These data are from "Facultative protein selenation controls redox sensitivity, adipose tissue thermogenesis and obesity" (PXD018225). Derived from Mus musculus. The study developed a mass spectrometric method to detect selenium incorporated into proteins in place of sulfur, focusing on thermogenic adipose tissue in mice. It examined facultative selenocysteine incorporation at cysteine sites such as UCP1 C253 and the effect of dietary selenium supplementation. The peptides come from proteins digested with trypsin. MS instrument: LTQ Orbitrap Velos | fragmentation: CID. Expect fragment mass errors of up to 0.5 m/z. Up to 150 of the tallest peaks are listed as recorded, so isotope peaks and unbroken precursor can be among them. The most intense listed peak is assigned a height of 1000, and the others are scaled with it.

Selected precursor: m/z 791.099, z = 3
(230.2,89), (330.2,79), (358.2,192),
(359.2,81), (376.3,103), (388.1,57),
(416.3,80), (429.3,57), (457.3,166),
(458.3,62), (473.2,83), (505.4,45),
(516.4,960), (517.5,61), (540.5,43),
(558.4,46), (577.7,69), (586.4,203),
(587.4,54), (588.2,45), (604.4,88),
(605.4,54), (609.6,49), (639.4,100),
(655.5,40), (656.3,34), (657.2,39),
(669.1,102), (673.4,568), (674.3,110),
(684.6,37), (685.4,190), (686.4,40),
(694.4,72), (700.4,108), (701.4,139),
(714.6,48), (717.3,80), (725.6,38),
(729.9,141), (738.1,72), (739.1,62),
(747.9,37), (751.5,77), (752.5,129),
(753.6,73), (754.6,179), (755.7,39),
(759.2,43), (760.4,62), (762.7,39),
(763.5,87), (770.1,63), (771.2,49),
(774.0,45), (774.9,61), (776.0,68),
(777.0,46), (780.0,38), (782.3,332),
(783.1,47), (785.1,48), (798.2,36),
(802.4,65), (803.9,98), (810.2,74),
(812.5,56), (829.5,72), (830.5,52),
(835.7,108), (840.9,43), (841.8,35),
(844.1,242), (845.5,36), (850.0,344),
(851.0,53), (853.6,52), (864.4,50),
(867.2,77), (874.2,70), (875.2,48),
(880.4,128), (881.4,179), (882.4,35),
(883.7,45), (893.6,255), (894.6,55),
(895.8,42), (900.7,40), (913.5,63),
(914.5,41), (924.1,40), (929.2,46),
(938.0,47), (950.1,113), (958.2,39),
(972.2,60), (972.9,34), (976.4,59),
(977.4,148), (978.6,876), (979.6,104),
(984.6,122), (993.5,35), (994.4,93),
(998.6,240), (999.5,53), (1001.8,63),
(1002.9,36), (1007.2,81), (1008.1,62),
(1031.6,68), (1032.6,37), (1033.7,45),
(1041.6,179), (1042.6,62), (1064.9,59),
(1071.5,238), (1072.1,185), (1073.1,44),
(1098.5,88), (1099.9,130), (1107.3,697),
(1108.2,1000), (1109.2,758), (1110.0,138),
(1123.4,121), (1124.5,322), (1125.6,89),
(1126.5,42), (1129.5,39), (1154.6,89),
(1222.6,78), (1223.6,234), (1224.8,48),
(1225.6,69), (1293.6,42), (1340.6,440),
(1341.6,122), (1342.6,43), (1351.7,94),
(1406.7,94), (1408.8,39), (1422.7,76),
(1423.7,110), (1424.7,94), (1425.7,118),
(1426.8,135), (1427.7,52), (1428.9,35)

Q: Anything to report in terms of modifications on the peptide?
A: Yes, this peptide carries a TMT 6/10/11-plex tag on the N-terminus, N-ethylmaleimide on C5 and a TMT 6/10/11-plex tag on K17.

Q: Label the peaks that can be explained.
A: 376.3 -> y(1), 673.4 -> y(4), 829.5 -> y(5), 1031.6 -> y(7), 516.4 -> y(7)^2, 694.4 -> y(11)^2, 729.9 -> y(12)^2, 844.1 -> y(13)^2, 893.6 -> y(14)^2, 950.1 -> y(15)^2, 978.6 -> y(16)^2, 416.3 -> b(1), 473.2 -> b(2), 586.4 -> b(3), 685.4 -> b(4), 913.5 -> b(5), 984.6 -> b(6), 1041.6 -> b(7), 1154.6 -> b(8), 1225.6 -> b(9), 1340.6 -> b(10), 850.0 -> b(13)^2, 998.6 -> b(16)^2, 358.2 -> y(1)-H2O, 812.5 -> y(5)-NH3, 604.4 -> b(9)-H2O^2, 587.4 -> b(3) 13C, 674.3 -> y(4) 13C, 686.4 -> b(4) 13C, 914.5 -> b(5) 13C, 1032.6 -> y(7) 13C, 1042.6 -> b(7) 13C, 1341.6 -> b(10) 13C

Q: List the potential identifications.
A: [+229.1629]-WGLVC[+125.0477]AGLADMARPAEK[+229.1629] (confidence 99%)

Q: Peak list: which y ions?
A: y1, y4, y5, y7, y11, y12, y13, y14, y15 and y16.

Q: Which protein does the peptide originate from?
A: Mitochondrial pyruvate carrier 2 (Mpc2, Q9D023), residues 50 to 66.

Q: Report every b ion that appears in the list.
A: b1, b2, b3, b4, b5, b6, b7, b8, b9, b10, b13 and b16.